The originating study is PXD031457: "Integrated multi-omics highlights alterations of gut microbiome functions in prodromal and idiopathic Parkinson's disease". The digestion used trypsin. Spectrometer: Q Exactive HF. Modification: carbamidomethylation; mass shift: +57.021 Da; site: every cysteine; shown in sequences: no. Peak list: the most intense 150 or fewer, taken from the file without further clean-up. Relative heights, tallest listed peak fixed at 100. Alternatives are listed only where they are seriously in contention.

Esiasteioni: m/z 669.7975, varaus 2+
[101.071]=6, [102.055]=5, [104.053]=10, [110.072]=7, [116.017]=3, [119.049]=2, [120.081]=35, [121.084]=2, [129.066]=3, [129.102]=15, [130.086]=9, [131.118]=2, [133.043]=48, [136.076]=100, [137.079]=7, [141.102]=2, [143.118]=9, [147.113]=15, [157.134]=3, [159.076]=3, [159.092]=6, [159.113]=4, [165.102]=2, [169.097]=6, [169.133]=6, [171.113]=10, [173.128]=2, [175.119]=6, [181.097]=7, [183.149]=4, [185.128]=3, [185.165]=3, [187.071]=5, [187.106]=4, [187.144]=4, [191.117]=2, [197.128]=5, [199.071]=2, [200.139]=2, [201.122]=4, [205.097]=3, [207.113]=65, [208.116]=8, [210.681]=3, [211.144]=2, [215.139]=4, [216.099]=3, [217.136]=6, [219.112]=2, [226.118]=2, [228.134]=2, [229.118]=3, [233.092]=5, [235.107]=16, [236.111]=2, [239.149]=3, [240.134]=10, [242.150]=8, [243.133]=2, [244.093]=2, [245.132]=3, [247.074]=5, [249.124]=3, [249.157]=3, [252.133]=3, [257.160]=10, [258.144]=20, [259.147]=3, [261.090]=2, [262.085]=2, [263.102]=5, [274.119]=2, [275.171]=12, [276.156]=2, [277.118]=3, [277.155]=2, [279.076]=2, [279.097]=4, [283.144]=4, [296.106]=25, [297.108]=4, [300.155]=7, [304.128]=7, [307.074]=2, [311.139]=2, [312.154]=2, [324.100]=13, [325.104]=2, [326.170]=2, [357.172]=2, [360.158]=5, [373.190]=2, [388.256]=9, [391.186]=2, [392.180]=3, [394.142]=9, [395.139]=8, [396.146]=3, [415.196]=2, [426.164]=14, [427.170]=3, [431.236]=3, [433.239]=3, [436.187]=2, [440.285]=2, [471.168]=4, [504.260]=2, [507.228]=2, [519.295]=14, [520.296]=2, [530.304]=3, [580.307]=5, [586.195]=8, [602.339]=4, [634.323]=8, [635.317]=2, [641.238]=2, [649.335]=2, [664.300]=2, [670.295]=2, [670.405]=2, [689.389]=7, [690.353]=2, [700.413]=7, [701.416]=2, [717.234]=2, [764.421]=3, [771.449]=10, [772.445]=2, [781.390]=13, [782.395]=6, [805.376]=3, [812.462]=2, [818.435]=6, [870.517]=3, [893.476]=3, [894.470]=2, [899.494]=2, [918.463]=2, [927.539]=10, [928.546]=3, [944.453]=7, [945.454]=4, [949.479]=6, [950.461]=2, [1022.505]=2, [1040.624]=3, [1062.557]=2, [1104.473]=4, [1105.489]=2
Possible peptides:
  AYCYFDMLQK, almost certain, 99%
Modified residues: only the fixed ones | Chemical formula: C61H87N13O17S2 | Theoretical neutral mass: 1337.5784 Da | Matched intensity: 62% | Backbone bonds with an ion: 8 of 9 | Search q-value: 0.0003 | Precursor neutral mass: 1337.580 Da | Residues whose order the peaks leave open: A1-Y2
Peak identities:
101.071 immonium Q
104.053 immonium M
120.081 immonium F
121.084 immonium F isotope
129.102 y(1)-H2O
130.086 y(1)-NH3
133.043 immonium C(cam)
136.076 immonium Y
137.079 immonium Y isotope
147.113 y(1)
207.113 a(2)
208.116 a(2) isotope
217.136 internal ML-CO
235.107 b(2)
236.111 b(2) isotope
242.150 internal LQ
245.132 internal ML
247.074 internal DM
257.160 y(2)-H2O
258.144 y(2)-NH3
259.147 y(2)-NH3 isotope
263.102 internal FD
275.171 y(2)
283.144 internal YF-CO
296.106 internal YC-CO
297.108 internal YC-CO isotope
311.139 internal YF
324.100 internal YC
325.104 internal YC isotope
360.158 internal DML
373.190 internal MLQ
388.256 y(3)
394.142 internal FDM
395.139 b(3)
396.146 b(3) isotope
426.164 internal YFD
427.170 internal YFD isotope
471.168 internal CYF
507.228 internal FDML
519.295 y(4)
520.296 y(4) isotope
586.195 internal CYFD
634.323 y(5)
781.390 y(6)
782.395 y(6) isotope
944.453 y(7)
945.454 y(7) isotope